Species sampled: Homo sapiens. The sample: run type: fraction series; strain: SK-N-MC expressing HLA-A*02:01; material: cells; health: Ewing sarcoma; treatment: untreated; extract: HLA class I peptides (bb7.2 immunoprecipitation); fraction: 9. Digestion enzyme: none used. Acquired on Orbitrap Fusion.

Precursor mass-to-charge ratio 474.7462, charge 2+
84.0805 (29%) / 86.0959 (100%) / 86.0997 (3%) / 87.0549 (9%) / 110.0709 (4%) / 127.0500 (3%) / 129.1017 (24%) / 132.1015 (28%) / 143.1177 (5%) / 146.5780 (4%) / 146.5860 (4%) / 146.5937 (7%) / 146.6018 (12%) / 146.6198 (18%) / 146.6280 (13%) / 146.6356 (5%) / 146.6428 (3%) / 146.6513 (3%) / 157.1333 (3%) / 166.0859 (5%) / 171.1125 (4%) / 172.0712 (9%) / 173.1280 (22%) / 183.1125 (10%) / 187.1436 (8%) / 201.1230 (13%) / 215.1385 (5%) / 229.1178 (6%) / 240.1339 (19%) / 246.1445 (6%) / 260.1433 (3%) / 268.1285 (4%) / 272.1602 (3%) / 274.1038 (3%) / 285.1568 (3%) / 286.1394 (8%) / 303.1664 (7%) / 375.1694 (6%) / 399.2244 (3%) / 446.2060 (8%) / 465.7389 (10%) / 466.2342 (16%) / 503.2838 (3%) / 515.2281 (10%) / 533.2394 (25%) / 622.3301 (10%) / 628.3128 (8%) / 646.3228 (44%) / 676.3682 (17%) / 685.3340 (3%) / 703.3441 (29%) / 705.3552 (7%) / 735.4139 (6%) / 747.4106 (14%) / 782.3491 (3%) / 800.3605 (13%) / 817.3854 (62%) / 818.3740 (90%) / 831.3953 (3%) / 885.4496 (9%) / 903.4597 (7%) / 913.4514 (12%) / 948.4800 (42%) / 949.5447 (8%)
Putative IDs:
1. KMDASLGNL, probability 0.99
PTMs: none
Explained intensity: 62%
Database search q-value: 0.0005
Precursor neutral mass: 947.478 Da
Order not shown by the fragments: K1-M2
Peak identities: 84.0805: immonium K-NH3; 86.0959: immonium L/I; 87.0549: immonium N; 132.1015: y1; 143.1177: internal-LG-CO; 171.1125: internal-LG; 172.0712: internal-GN; 173.1280: internal-SL-CO; 183.1125: internal-SL-H2O; 201.1230: internal-SL; 229.1178: y2-NH3; 246.1445: y2; 260.1433: b2; 272.1602: internal-ASL; 274.1038: internal-DAS; 285.1568: y3-H2O; 286.1394: y3-NH3; 303.1664: y3; 375.1694: b3; 399.2244: y4-NH3; 446.2060: b4; 465.7389: p-H2O^2+; 466.2342: p-NH3^2+; 503.2838: y5; 515.2281: b5-H2O; 533.2394: b5; 628.3128: b6-H2O; 646.3228: b6; 685.3340: b7-H2O; 703.3441: b7; 800.3605: b8-NH3; 817.3854: b8; 948.4800: p